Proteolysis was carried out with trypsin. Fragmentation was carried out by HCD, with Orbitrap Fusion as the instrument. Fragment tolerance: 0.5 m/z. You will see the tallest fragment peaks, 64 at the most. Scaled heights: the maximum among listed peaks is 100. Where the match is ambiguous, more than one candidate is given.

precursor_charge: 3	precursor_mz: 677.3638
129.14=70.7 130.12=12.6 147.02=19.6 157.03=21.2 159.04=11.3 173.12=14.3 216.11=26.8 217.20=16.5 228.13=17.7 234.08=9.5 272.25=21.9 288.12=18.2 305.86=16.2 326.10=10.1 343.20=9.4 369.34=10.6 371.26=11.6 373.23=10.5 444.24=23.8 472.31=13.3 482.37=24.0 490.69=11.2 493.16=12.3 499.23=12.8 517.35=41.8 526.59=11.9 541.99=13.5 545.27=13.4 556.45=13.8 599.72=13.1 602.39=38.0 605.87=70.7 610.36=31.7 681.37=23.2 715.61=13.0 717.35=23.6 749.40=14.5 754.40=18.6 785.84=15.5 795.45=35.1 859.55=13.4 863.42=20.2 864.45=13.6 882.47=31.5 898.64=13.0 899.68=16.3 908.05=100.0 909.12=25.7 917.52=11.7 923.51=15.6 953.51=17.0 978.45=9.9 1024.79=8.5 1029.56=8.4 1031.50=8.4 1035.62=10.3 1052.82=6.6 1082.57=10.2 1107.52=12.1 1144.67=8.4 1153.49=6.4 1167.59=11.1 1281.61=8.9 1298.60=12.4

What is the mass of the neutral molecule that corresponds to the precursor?
Taking the proton mass 1.00728 off the m/z and then multiplying by 3 gives 2029.070 Da.

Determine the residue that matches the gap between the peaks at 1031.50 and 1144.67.
The step is 113.17; leucine or isoleucine (L/I) has residue mass 113.08 and matches it.

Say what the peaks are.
{"129.14": "y1-H2O", "147.02": "y1", "157.03": "b3++", "216.11": "b2", "234.08": "y2", "517.35": "y5", "605.87": "y17+++", "717.35": "y7", "795.45": "y15++", "859.55": "y16++", "908.05": "y17++", "917.52": "y9", "1031.50": "y10", "1144.67": "y11"}

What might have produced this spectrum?
- SKPQDSDKLNSLSIPSVSK: 99%

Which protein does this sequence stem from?
Guided entry of tail-anchored proteins factor CAMLG (Camlg, P49070), residues 63 to 81.